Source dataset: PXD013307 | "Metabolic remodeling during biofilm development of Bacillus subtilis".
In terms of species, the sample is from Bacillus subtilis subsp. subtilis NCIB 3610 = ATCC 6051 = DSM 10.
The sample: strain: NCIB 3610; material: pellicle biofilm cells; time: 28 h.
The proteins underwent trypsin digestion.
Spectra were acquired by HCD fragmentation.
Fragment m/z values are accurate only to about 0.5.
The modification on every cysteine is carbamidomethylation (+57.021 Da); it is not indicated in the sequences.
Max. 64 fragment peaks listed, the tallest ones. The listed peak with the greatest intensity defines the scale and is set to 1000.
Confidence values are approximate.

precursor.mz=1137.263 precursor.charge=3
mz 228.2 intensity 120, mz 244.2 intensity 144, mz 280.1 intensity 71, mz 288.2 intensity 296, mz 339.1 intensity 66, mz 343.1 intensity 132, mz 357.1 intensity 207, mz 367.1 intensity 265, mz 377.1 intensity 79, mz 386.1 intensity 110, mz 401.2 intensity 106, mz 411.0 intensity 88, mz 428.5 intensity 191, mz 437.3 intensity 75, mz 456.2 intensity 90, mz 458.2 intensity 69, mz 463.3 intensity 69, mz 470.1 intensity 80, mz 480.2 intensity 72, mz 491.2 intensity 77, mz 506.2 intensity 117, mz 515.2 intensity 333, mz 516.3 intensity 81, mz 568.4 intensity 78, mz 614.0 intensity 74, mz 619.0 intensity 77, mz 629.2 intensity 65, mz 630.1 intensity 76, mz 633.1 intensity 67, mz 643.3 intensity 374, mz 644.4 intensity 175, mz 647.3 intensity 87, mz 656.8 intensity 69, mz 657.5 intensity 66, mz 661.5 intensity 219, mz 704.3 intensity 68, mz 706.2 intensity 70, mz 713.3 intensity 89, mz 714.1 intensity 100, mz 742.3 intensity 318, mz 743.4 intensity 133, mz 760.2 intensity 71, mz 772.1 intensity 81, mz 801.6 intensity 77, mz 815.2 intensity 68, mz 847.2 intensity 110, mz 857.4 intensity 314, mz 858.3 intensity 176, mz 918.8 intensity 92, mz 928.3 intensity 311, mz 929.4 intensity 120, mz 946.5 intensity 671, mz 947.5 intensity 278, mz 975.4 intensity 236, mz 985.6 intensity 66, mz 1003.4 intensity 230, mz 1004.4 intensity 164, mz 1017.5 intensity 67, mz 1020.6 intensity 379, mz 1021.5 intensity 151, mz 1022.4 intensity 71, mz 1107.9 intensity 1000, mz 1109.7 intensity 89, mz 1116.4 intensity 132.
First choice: ISVQGTGM(+15.99)GVPSISIYVNELIQSYDVQNLIR
Reliability: strong
Modifications: oxidation on M8 | Elemental formula: C150H245N39O49S | Calculated mass: 3408.7599 Da | Matched intensity: 55% | Bonds covered: 8 of 30 | Residues whose order the peaks leave open: I1-V10, P11-Q22, V26-Q27, I30-R31
Annotation:
m/z 288.2: y2+
m/z 401.2: y3+
m/z 515.2: y4+
m/z 516.3: y4+ M+1
m/z 568.4: b6-H2O+
m/z 643.3: y5+ or b7+
m/z 742.3: y6+
m/z 743.4: y6+ M+1
m/z 857.4: y7+
m/z 858.3: y7+ M+1
m/z 928.3: b10-H2O+
m/z 929.4: b10-H2O+ M+1
m/z 946.5: b10+
m/z 947.5: b10+ M+1
m/z 1003.4: y8-NH3+
m/z 1004.4: y8-NH3+ M+1
m/z 1020.6: y8+
m/z 1021.5: y8+ M+1
m/z 1107.9: y9+